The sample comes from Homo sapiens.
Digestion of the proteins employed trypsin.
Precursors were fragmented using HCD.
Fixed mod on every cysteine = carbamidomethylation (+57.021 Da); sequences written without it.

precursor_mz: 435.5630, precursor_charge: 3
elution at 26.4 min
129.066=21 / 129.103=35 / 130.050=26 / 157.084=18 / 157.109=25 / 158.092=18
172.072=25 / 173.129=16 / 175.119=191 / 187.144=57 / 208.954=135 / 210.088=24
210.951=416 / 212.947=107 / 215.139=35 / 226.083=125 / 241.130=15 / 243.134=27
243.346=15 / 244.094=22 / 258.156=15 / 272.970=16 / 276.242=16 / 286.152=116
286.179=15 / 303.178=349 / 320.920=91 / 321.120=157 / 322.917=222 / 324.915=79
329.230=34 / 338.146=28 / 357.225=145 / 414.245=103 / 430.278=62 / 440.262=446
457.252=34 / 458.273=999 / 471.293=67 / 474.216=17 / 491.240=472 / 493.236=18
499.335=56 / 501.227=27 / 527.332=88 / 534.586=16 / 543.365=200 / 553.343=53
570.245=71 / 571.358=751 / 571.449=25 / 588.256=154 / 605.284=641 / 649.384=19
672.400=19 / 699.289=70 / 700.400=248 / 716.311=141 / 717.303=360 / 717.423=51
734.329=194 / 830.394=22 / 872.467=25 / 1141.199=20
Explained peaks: 458.27 b4, 571.36 b5, 605.28 y5, 491.24 y4, 440.26 b4-H2O, 717.30 y6-NH3, 303.18 y2, 700.40 b6, 543.37 a5, 734.33 y6, 175.12 y1, 588.26 y5-NH3, 357.23 b3, 716.31 y6-H2O, 226.08 EN-H2O internal, 286.15 y2-NH3, 430.28 a4, 187.14 TI-CO internal, 553.34 b5-H2O, 215.14 TI internal, 329.23 a3, 243.13 IE internal, 157.11 y1-H2O, 172.07 NG internal, 244.09 EN internal, 672.40 a6, 158.09 y1-NH3, 474.22 y4-NH3, 286.18 b5²⁺, 241.13 b2-NH3, 258.16 b2
Possible sequences:
1. RTVTIENGMQR [confident]
Modifications: none
Molecular formula: C52H93N19O18S
Calculated mass: 1303.6667 Da
Precursor error: +0.4 ppm
Backbone bonds with an ion: 8 of 10
Protein match: Coiled-coil domain-containing protein 60 (CCDC60, Q8IWA6)
Residues: 309-319
Measured neutral mass: 1303.667 Da
Residues whose order the peaks leave open: R1-T2, G8-M9